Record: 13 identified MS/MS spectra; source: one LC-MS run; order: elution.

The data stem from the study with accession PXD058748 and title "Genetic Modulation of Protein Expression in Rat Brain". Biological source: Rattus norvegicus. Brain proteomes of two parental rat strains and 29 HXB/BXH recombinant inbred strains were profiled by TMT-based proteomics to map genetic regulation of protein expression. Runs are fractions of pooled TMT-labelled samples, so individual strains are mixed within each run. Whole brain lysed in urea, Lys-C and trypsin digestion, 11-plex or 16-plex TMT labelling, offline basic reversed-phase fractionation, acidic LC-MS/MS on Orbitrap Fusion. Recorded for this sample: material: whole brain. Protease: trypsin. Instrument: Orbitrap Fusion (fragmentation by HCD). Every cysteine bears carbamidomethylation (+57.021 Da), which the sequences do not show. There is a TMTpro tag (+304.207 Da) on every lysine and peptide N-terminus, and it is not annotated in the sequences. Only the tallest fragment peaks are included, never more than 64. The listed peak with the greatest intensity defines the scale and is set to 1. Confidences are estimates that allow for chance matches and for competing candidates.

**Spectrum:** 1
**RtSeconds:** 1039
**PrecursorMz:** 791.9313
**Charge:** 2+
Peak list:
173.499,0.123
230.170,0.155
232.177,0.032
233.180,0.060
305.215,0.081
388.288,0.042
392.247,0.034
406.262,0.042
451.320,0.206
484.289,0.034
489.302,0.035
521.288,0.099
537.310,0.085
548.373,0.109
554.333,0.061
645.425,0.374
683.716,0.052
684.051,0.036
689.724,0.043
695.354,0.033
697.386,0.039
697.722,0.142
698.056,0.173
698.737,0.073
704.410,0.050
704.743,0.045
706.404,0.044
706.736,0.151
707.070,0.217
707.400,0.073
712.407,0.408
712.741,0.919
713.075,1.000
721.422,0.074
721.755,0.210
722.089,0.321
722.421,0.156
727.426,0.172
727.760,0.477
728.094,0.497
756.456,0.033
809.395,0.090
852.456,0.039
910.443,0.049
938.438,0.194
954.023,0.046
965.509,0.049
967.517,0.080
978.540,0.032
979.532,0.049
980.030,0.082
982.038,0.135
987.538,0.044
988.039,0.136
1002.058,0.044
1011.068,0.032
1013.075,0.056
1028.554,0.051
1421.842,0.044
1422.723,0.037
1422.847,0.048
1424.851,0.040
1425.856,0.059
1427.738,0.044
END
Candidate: TDSSNEPPK
Confidence: very likely
Elemental formula: C55[13C]14H113N13[15N]4O24
Precursor mass error: -0.9 ppm
Backbone bonds with an ion: 7 of 8
Precursor neutral mass: 1581.848 Da
Annotated peaks: 305.22 (intact tag), 406.26 (b1), 451.32 (y1), 521.29 (b2), 548.37 (y2), 645.43 (y3), 695.35 (b4), 756.46 (y4-H2O), 809.40 (b5), 910.44 (a6), 938.44 (b6)

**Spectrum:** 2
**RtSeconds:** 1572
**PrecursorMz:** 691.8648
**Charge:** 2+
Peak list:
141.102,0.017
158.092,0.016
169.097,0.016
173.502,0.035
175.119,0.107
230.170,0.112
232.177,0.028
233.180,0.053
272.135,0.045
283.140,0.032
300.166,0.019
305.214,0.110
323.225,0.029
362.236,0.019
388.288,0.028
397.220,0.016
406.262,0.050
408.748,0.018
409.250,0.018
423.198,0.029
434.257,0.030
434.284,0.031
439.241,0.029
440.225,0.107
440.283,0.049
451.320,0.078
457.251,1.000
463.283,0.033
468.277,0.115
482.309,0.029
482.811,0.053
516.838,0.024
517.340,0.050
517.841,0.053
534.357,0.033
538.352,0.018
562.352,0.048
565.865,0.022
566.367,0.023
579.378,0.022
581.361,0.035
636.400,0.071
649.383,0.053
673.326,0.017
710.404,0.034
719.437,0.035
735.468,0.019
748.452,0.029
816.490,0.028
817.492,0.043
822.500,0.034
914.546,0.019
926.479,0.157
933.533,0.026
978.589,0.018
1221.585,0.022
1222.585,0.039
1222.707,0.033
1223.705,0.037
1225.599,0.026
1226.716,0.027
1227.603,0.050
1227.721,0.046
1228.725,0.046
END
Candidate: YIETDPANR
Confidence: near certain
Elemental formula: C54[13C]7H96N14[15N]2O20
Precursor mass error: -0.9 ppm
Backbone bonds with an ion: 5 of 8
Precursor neutral mass: 1381.715 Da
Annotated peaks: 141.10 (int(PA-CO)), 158.09 (y1-NH3), 169.10 (int(PA)), 175.12 (y1), 272.14 (y2-NH3), 283.14 (int(PAN)), 305.21 (intact tag), 439.24 (y4-H2O), 440.23 (y4-NH3), 440.28 (a1), 457.25 (y4), 468.28 (b1), 581.36 (b2), 673.33 (y6), 710.40 (b3), 926.48 (b5)

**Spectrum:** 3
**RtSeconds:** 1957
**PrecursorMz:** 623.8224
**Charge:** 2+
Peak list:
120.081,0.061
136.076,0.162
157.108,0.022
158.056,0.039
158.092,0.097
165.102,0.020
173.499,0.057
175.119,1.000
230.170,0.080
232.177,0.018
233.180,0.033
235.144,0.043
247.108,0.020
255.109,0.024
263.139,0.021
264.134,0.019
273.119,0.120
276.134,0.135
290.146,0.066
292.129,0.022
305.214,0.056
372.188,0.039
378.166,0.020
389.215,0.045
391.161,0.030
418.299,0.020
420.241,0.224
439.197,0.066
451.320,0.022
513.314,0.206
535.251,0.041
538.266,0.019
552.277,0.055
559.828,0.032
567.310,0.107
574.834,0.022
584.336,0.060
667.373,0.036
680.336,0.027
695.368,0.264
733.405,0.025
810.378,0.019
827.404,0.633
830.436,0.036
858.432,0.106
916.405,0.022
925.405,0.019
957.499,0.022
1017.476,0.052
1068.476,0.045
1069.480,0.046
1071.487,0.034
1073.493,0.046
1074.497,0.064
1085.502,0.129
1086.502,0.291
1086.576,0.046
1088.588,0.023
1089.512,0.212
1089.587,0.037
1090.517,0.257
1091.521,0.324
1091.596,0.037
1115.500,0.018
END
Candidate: DFQYVDR
Confidence: near certain
Elemental formula: C50[13C]7H84N12[15N]2O17
Precursor mass error: -1.0 ppm
Backbone bonds with an ion: 6 of 6
From protein: Epsin-1 (Epn1, O88339)
Position in protein: 108-114
Precursor neutral mass: 1245.630 Da
Annotated peaks: 120.08 (immonium F), 136.08 (immonium Y), 157.11 (y1-H2O), 158.09 (y1-NH3), 175.12 (y1), 235.14 (int(YV-CO)), 263.14 (int(YV)), 264.13 (int(QY-CO)), 273.12 (y2-NH3), 276.13 (int(FQ)), 290.15 (y2), 292.13 (int(QY)), 305.21 (intact tag), 372.19 (y3-NH3), 378.17 (int(YVD)), 389.22 (y3), 420.24 (b1), 439.20 (int(FQY)), 535.25 (y4-NH3), 538.27 (int(FQYV)), 552.28 (y4), 567.31 (b2), 667.37 (a3), 680.34 (y5), 695.37 (b3), 810.38 (y6-NH3), 827.40 (y6), 830.44 (a4), 858.43 (b4), 957.50 (b5)

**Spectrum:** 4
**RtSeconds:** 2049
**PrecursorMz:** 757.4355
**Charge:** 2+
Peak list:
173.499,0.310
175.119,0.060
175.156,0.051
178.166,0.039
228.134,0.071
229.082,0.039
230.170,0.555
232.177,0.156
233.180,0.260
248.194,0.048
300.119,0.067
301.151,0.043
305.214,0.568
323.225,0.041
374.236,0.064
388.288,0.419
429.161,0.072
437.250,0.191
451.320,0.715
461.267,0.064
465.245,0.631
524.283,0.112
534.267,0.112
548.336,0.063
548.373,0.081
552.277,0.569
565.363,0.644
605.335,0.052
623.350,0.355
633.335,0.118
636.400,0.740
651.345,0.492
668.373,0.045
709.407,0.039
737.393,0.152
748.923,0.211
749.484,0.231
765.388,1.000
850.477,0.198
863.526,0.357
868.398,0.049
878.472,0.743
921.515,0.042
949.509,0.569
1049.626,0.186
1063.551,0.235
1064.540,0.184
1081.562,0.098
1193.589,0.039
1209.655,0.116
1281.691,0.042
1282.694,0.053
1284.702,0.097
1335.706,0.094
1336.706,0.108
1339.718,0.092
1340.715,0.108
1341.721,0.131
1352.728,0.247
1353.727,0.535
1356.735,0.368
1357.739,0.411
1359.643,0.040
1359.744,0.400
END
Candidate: CSVNLANK
Confidence: near certain
Elemental formula: C52[13C]14H114N14[15N]4O19S
Precursor mass error: -1.0 ppm
Backbone bonds with an ion: 7 of 7
Precursor neutral mass: 1512.856 Da
Annotated peaks: 228.13 (int(NL)), 301.15 (int(SVN)), 305.21 (intact tag), 437.25 (a1), 451.32 (y1), 465.25 (b1), 524.28 (a2), 534.27 (b2-H2O), 548.34 (y2-NH3), 552.28 (b2), 565.36 (y2), 623.35 (a3), 633.34 (b3-H2O), 636.40 (y3), 651.35 (b3), 737.39 (a4), 748.92 (prec-NH3 2+), 749.48 (y4), 765.39 (b4), 850.48 (a5), 863.53 (y5), 878.47 (b5), 921.52 (a6), 949.51 (b6), 1049.63 (y7), 1063.55 (b7)

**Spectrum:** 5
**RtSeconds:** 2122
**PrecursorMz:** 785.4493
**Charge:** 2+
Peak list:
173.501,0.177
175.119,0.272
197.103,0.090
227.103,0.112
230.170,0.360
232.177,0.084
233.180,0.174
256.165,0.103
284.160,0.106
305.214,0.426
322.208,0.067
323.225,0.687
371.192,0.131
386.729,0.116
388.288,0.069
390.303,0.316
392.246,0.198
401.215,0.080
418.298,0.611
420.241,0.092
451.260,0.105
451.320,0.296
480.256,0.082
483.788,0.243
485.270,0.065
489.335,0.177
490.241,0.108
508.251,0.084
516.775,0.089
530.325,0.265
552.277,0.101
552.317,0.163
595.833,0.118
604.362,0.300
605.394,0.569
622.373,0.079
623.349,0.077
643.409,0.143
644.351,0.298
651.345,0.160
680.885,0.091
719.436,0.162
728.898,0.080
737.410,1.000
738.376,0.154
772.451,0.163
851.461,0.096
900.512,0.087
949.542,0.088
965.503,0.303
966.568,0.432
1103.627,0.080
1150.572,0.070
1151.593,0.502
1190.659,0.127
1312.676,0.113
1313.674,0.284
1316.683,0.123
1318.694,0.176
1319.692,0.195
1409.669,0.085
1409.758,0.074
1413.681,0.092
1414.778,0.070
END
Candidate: SCVSLNPGK
Confidence: near certain
Elemental formula: C55[13C]14H118N14[15N]4O20S
Precursor mass error: -0.1 ppm
Backbone bonds with an ion: 7 of 8
From protein: Macrophage mannose receptor 1 (Mrc1, D3ZD31)
Position in protein: 322-330
Precursor neutral mass: 1568.884 Da
Annotated peaks: 305.21 (intact tag), 392.25 (b1), 451.32 (y1), 552.28 (b2), 605.39 (y3), 623.35 (a3), 651.35 (b3), 719.44 (y4), 738.38 (b4), 851.46 (b5), 965.50 (b6)

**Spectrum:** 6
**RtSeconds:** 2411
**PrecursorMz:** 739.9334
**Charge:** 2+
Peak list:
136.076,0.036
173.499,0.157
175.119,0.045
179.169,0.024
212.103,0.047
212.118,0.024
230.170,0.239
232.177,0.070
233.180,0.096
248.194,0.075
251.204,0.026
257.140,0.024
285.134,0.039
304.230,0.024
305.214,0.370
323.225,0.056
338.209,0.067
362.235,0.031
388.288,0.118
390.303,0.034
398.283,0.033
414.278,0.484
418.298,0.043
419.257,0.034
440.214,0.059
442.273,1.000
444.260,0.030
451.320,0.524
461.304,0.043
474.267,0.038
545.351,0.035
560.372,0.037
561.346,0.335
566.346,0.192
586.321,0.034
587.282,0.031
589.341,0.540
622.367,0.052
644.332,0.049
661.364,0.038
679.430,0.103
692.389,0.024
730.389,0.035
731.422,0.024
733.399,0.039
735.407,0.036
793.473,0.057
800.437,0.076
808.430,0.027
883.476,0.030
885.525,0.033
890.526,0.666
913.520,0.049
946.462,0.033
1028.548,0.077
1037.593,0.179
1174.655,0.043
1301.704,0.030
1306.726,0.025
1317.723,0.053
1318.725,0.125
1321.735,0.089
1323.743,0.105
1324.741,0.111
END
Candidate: HFPNIDK
Confidence: near certain
Elemental formula: C56[13C]14H109N13[15N]4O17
Precursor mass error: -1.1 ppm
Backbone bonds with an ion: 6 of 6
From protein: Cytoplasmic dynein 1 heavy chain 1 (Dync1h1, P38650)
Position in protein: 2855-2861
Precursor neutral mass: 1477.852 Da
Annotated peaks: 212.10 (int(PN)), 305.21 (intact tag), 414.28 (a1), 440.21 (int(PNID)), 442.27 (b1), 451.32 (y1), 561.35 (a2), 566.35 (y2), 589.34 (b2), 679.43 (y3), 731.42 (prec-NH3 2+), 793.47 (y4), 800.44 (b4), 885.53 (a5), 890.53 (y5), 913.52 (b5), 1028.55 (b6), 1037.59 (y6)

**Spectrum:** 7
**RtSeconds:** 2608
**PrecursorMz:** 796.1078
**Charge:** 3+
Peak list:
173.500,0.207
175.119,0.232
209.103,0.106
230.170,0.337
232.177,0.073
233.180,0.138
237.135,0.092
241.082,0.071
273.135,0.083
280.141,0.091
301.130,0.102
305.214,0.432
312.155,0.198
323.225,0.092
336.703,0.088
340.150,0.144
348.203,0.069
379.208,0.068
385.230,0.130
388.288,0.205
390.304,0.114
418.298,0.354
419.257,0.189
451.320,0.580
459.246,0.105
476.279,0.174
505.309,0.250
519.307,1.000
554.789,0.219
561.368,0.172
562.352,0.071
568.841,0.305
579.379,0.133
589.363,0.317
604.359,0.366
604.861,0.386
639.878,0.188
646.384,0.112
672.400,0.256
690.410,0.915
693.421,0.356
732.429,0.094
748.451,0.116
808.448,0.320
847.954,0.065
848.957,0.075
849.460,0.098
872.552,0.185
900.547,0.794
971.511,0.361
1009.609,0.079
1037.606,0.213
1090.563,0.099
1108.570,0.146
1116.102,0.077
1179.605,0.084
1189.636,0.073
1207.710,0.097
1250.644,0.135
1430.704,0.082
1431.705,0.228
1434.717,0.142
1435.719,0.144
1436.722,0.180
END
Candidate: NGLTPLHVAAHYDNQK
Confidence: near certain
Elemental formula: C94[13C]14H170N26[15N]4O30
Precursor mass error: -1.4 ppm
Backbone bonds with an ion: 14 of 15
Precursor neutral mass: 2385.302 Da
Annotated peaks: 209.10 (int(AH)), 237.14 (int(HV)), 273.14 (int(HY-CO)), 280.14 (int(AAH)), 301.13 (int(HY)), 305.21 (intact tag), 348.20 (int(PLH)), 379.21 (int(HVAA)), 419.26 (b1), 451.32 (y1), 476.28 (b2), 519.31 (b7 2+), 554.79 (y6 2+), 561.37 (a3), 562.35 (y2-NH3), 568.84 (b8 2+), 579.38 (y2), 589.36 (b3), 604.36 (b9 2+), 604.86 (b9 2+ isotope), 639.88 (b10 2+), 672.40 (b4-H2O), 690.41 (b4), 693.42 (y3), 808.45 (y4), 848.96 (y12 2+), 849.46 (y12 2+ isotope), 872.55 (a6), 900.55 (b6), 971.51 (y5), 1009.61 (a7), 1037.61 (b7), 1090.56 (y6-H2O), 1108.57 (y6), 1179.61 (y7), 1207.71 (b9), 1250.64 (y8)

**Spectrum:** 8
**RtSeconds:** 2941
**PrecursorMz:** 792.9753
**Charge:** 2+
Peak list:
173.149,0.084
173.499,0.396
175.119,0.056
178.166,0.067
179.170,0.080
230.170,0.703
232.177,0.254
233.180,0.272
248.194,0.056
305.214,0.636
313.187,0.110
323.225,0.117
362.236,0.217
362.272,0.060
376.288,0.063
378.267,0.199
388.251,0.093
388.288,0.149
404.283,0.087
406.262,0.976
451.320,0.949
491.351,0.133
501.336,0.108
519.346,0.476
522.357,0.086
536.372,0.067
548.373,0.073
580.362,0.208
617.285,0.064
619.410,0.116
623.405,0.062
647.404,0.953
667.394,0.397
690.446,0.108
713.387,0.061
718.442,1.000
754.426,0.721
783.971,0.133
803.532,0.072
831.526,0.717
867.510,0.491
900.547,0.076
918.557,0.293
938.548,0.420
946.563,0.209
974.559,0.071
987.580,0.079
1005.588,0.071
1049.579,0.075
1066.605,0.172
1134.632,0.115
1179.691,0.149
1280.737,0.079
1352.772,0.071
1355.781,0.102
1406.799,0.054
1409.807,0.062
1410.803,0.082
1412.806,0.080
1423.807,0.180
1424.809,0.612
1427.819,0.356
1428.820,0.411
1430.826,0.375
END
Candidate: TLQALSSEK
Confidence: near certain
Elemental formula: C57[13C]14H123N13[15N]4O22
Precursor mass error: -1.2 ppm
Backbone bonds with an ion: 8 of 8
From protein: Serine/threonine-protein kinase DCLK2 (Dclk2, Q5MPA9)
Position in protein: 61-69
Precursor neutral mass: 1583.936 Da
Annotated peaks: 305.21 (intact tag), 313.19 (int(LQA)), 378.27 (a1), 406.26 (b1), 451.32 (y1), 491.35 (a2), 501.34 (b2-H2O), 519.35 (b2), 580.36 (y2), 619.41 (a3), 647.40 (b3), 667.39 (y3), 690.45 (a4), 718.44 (b4), 754.43 (y4), 783.97 (prec-H2O 2+), 803.53 (a5), 831.53 (b5), 867.51 (y5), 900.55 (b6-H2O), 918.56 (b6), 938.55 (y6), 987.58 (b7-H2O), 1005.59 (b7), 1049.58 (y7-NH3), 1066.61 (y7), 1134.63 (b8), 1179.69 (y8)

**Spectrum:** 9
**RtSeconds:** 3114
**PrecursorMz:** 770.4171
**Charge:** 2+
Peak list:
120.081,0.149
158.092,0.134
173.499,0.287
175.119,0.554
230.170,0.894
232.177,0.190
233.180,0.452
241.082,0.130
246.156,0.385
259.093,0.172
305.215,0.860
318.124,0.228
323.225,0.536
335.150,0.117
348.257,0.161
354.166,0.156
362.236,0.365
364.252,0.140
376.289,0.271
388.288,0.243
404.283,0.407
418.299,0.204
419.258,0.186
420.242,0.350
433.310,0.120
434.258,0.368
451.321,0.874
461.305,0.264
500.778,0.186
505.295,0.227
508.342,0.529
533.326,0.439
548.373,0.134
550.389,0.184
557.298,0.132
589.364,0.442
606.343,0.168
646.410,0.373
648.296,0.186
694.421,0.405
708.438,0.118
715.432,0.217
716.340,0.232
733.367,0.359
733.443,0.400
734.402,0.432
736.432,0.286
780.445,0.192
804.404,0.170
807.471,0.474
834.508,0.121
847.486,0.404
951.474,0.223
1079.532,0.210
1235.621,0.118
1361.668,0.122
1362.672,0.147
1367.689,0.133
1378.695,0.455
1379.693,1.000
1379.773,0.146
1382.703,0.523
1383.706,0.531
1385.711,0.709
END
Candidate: GVQFAPLSTCR
Confidence: near certain
Elemental formula: C61[13C]7H111N17[15N]2O19S
Precursor mass error: -0.2 ppm
Backbone bonds with an ion: 7 of 10
From protein: Alkyldihydroxyacetonephosphate synthase, peroxisomal (Agps, Q9EQR2)
Position in protein: 542-552
Precursor neutral mass: 1538.820 Da
Annotated peaks: 120.08 (immonium F), 158.09 (y1-NH3), 175.12 (y1), 305.22 (intact tag), 318.12 (y2-NH3), 335.15 (y2), 362.24 (b1), 433.31 (a2), 461.31 (b2), 589.36 (b3), 708.44 (a4), 716.34 (y6-NH3), 733.37 (y6), 736.43 (b4), 804.40 (y7), 807.47 (b5), 951.47 (y8), 1079.53 (y9)
Probable co-eluting peptide: EATQLWGK, charge 2, m/z 770.95; its peaks: 451.32 (y1), 505.30 (b2), 508.34 (y2), 606.34 (b3), 694.42 (y3), 734.40 (b4), 847.49 (b5)

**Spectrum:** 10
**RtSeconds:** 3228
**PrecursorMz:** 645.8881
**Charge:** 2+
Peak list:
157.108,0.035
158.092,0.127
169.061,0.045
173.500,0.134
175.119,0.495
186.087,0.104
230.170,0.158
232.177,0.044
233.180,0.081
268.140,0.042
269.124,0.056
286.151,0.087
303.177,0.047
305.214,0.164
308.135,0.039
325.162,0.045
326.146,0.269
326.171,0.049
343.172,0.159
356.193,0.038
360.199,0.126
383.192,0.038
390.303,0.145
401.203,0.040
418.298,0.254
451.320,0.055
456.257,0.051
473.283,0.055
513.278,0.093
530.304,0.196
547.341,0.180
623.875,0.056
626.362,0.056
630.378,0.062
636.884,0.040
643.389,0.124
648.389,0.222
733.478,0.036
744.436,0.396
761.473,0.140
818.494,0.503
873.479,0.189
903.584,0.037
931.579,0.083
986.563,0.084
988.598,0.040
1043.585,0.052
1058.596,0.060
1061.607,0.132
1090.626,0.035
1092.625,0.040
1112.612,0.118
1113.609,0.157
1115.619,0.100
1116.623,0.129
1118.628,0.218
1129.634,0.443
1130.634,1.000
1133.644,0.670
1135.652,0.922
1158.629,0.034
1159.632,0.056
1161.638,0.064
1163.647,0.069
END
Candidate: LETLGIGQR
Confidence: near certain
Elemental formula: C50[13C]7H100N14[15N]2O17
Precursor mass error: -0.9 ppm
Backbone bonds with an ion: 8 of 8
From protein: Methionine adenosyltransferase 2 subunit beta (Mat2b, Q5U2R0)
Position in protein: 300-308
Precursor neutral mass: 1289.762 Da
Annotated peaks: 157.11 (y1-H2O), 158.09 (y1-NH3), 175.12 (y1), 286.15 (y2-NH3), 303.18 (y2), 305.21 (intact tag), 343.17 (y3-NH3), 356.19 (int(GIGQ)), 360.20 (y3), 390.30 (a1), 401.20 (int(ETLG)), 418.30 (b1), 456.26 (y4-NH3), 473.28 (y4), 513.28 (y5-NH3), 530.30 (y5), 547.34 (b2), 626.36 (y6-NH3), 630.38 (b3-H2O), 636.88 (prec-H2O 2+), 643.39 (y6), 648.39 (b3), 733.48 (a4), 744.44 (y7), 761.47 (b4), 818.49 (b5), 873.48 (y8), 903.58 (a6), 931.58 (b6), 988.60 (b7)

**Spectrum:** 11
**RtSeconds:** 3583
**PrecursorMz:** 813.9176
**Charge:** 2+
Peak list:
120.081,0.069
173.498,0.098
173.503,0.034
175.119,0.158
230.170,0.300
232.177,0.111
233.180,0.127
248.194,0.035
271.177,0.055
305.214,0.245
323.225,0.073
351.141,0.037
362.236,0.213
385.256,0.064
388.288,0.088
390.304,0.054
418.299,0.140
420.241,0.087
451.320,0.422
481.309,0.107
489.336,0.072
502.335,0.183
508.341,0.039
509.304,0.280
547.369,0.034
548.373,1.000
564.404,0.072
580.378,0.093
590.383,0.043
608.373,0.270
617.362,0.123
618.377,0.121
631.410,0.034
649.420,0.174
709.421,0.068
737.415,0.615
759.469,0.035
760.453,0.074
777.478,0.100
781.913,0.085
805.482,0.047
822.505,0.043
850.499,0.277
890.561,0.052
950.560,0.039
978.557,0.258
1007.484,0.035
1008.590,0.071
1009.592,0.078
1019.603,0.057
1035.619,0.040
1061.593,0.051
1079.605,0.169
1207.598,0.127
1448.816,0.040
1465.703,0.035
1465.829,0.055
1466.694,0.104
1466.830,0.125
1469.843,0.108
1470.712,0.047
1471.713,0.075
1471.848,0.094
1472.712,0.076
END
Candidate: DSLSMGDDTLLR
Confidence: very likely
Elemental formula: C61[13C]7H116N16[15N]2O25S
Precursor mass error: -3.0 ppm
Backbone bonds with an ion: 5 of 11
From protein: Receptor-type tyrosine-protein phosphatase N2 (Ptprn2, Q63475)
Position in protein: 290-301
Precursor neutral mass: 1625.821 Da
Annotated peaks: 175.12 (y1), 271.18 (y2-NH3), 305.21 (intact tag), 420.24 (b1), 502.34 (y4), 617.36 (y5), 1007.48 (y9), 1207.60 (y11)

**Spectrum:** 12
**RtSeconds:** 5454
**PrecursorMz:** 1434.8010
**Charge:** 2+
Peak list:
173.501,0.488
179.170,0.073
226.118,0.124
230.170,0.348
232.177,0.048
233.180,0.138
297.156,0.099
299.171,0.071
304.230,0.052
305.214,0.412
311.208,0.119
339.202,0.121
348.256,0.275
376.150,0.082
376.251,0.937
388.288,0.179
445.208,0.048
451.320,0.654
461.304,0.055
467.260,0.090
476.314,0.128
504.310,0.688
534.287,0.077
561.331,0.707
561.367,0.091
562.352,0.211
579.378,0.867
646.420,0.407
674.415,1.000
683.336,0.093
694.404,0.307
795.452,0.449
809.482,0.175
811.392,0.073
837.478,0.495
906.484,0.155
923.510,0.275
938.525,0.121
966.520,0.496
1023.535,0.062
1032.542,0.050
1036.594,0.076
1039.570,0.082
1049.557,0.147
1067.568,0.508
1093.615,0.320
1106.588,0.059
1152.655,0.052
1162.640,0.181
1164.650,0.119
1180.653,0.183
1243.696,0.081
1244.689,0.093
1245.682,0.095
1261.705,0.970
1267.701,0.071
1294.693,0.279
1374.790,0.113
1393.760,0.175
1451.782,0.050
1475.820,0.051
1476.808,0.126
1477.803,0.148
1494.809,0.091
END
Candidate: AQGLYETINVTIPAGIQTDQK
Confidence: near certain
Elemental formula: C115[13C]14H212N28[15N]4O40
Precursor mass error: -0.5 ppm
Backbone bonds with an ion: 20 of 20
Precursor neutral mass: 2867.587 Da
Annotated peaks: 226.12 (int(PAG)), 299.17 (int(QGL)), 305.21 (intact tag), 339.20 (int(IPAG)), 348.26 (a1), 376.25 (b1), 451.32 (y1), 467.26 (int(PAGIQ)), 476.31 (a2), 504.31 (b2), 561.33 (b3), 561.37 (y2-H2O), 562.35 (y2-NH3), 579.38 (y2), 646.42 (a4), 674.42 (b4), 694.40 (y3), 795.45 (y4), 809.48 (a5), 837.48 (b5), 906.48 (y5-NH3), 923.51 (y5), 938.53 (a6), 966.52 (b6), 1036.59 (y6), 1039.57 (a7), 1049.56 (b7-H2O), 1067.57 (b7), 1093.62 (y7), 1152.66 (a8), 1162.64 (b8-H2O), 1164.65 (y8), 1180.65 (b8), 1243.70 (y9-H2O), 1244.69 (y9-NH3), 1245.68 (y9-NH3 isotope), 1261.71 (y9), 1294.69 (b9), 1374.79 (y10), 1393.76 (b10), 1476.81 (b11-H2O), 1477.80 (b11-H2O isotope), 1494.81 (b11)

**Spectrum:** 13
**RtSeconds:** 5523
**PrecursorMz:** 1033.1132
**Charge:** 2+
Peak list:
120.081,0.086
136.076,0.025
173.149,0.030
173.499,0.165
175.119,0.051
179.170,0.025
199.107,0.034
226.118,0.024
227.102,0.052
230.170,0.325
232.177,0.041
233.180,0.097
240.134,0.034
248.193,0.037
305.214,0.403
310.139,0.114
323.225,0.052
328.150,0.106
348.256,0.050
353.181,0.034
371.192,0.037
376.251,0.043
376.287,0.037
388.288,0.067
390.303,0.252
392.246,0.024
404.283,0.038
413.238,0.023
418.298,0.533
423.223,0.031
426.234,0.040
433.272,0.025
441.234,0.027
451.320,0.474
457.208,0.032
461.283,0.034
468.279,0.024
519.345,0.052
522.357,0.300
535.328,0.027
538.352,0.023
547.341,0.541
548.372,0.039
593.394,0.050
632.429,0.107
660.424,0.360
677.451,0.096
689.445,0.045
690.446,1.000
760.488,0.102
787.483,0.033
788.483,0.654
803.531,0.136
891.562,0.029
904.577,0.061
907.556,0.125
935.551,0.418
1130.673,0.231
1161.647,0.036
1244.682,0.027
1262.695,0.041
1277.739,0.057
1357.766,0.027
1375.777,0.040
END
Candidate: IELQFPETLPAAK
Confidence: near certain
Elemental formula: C84[13C]14H159N17[15N]4O26
Precursor mass error: +0.1 ppm
Backbone bonds with an ion: 11 of 12
Precursor neutral mass: 2064.212 Da
Annotated peaks: 120.08 (immonium F), 199.11 (int(PE-CO)), 227.10 (int(PE)), 240.13 (int(PAA)), 305.21 (intact tag), 310.14 (int(PET-H2O)), 328.15 (int(PET)), 353.18 (int(ELQ-H2O)), 371.19 (int(ELQ)), 390.30 (a1), 418.30 (b1), 441.23 (int(PETL)), 451.32 (y1), 519.35 (a2), 522.36 (y2), 547.34 (b2), 593.39 (y3), 632.43 (a3), 660.42 (b3), 690.45 (y4), 760.49 (a4), 788.48 (b4), 803.53 (y5), 904.58 (y6), 907.56 (a5), 935.55 (b5), 1130.67 (y8), 1161.65 (b7), 1244.68 (b8-H2O), 1262.70 (b8), 1277.74 (y9), 1357.77 (b9-H2O), 1375.78 (b9)